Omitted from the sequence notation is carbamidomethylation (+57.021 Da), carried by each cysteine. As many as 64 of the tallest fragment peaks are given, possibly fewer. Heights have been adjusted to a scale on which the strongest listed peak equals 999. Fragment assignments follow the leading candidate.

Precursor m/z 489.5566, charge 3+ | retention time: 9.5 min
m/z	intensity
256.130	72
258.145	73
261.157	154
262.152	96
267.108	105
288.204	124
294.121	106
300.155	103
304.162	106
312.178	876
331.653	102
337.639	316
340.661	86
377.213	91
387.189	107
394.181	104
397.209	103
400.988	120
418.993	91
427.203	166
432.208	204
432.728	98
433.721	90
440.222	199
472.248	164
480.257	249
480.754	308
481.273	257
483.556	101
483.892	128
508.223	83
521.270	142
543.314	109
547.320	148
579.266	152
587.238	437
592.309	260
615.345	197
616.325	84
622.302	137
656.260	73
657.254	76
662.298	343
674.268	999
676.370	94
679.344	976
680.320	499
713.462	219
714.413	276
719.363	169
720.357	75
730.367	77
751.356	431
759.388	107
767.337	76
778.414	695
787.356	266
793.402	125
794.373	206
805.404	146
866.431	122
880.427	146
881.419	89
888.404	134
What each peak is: 312.178 = y2 +HR, 427.203 = y3 +D, 587.238 = y4 +C, 294.121 = y4^2+, 674.268 = y5 +S, 337.639 = y5^2+, 787.356 = y6 +L, 394.181 = y6^2+, 888.404 = y7 +T, 508.223 = b4, 579.266 = b5 +A, 680.320 = b6 +T, 340.661 = b6^2+, 793.402 = b7 +L, 880.427 = b8 +S, 656.260 = y5-H2O, 657.254 = y5-NH3, 662.298 = b6-H2O, 331.653 = b6-H2O^2+, 432.208 = b8-NH3^2+, 483.556 = parent-H2O^3+, 483.892 = parent-H2O^3+ isotope
Candidate peptides: {"KMM[+15.9949]TATLSCDHR": "65%", "KM[+15.9949]MTATLSCDHR": "30%"}
The fragments leave the site open.
Observed mass: 1465.648 Da
Probable co-eluting peptide: AEVSAQM[+15.9949]VK [z=2] - 300.155 = b3, 387.189 = b4, 679.344 = y6, 778.414 = y7

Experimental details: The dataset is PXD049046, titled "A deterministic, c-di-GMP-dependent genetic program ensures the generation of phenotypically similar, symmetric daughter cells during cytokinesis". Material from Myxococcus xanthus was analysed. Experimental condition: material: cells; treatment: biotin 100 µM and cephalexin 35 µg/ml; time: 4 h; medium: 1% CTT liquid medium; extract: streptavidin enrichment of biotinylated proteins, on-bead tryptic digest. Enzyme: trypsin. Acquired on Orbitrap Exploris 480 with HCD.